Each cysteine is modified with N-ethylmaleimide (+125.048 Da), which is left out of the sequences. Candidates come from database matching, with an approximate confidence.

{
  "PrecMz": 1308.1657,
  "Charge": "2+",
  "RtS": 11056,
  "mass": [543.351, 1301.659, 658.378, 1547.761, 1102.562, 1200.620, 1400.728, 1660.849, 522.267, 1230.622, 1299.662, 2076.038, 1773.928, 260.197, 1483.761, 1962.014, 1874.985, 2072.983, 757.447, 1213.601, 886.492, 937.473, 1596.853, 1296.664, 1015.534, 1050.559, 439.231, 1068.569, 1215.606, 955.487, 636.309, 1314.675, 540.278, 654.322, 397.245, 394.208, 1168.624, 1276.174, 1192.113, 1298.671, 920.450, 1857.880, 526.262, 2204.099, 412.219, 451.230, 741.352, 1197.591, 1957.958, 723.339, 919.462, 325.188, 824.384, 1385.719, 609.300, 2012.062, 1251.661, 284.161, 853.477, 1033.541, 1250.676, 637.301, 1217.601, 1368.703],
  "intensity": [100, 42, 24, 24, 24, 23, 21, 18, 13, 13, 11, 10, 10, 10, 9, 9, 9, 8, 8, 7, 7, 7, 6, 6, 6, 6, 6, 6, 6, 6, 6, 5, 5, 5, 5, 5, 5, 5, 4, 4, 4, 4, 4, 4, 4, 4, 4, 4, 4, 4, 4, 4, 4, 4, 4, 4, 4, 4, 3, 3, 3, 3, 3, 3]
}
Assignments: 260.197 = y2+; 284.161 = internal PSV; 325.188 = internal PVGA; 394.208 = b5-H2O+; 397.245 = internal PSVI; 412.219 = b5+; 439.231 = internal PVGAN; 451.230 = b6-H2O+; 522.267 = b7-H2O+; 526.262 = internal PVGANS; 540.278 = b7+; 543.351 = y5+; 636.309 = b8-H2O+; 637.301 = b8-NH3+; 654.322 = b8+; 658.378 = y6+; 723.339 = b9-H2O+; 741.352 = b9+; 757.447 = y7+; 824.384 = b10-H2O+; 886.492 = y8+; 937.473 = b11-H2O+; 955.487 = b11+; 1015.534 = y9+; 1050.559 = b12-H2O+; 1068.569 = b12+; 1102.562 = y10+; 1168.624 = y23-CH4SO++; 1192.113 = y23-NH3++; 1197.591 = b13-H2O+; 1200.620 = y23++; 1213.601 = y11-NH3+; 1215.606 = b13+; 1230.622 = y11+; 1250.676 = b14-CH4SO+; 1276.174 = p-CH4SO++; 1296.664 = b14-H2O+; 1299.662 = p-NH3++; 1301.659 = y12+; 1314.675 = b14+; 1385.719 = b15+; 1400.728 = y13+; 1483.761 = y14-CH4SO+; 1547.761 = y14+; 1596.853 = y15-CH4SO+; 1660.849 = y15+; 1773.928 = y16+; 1874.985 = y17+; 1957.958 = b20+; 1962.014 = y18+; 2012.062 = y19-CH4SO+; 2072.983 = b21+; 2076.038 = y19+; 2204.099 = y21+
Proposed sequence: GGTPVGANSTLLM(+15.99)VAQSEEVDPSVIK - 0.99
PTMs: oxidation on M13
Formula: C111H187N29O41S
Mass error: +0.3 ppm
Matched intensity: 94%
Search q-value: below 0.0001
From protein: Intermembrane lipid transfer protein Vps13 (Vps13, A1Z713)
Location: 1984-2009
Species: Drosophila melanogaster
Observed mass: 2614.317 Da

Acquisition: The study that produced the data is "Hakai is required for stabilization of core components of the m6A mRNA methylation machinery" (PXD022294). Biological source: Drosophila melanogaster. The protease here was trypsin. Mass spectrometer: Q Exactive Plus. Fragmentation method: HCD.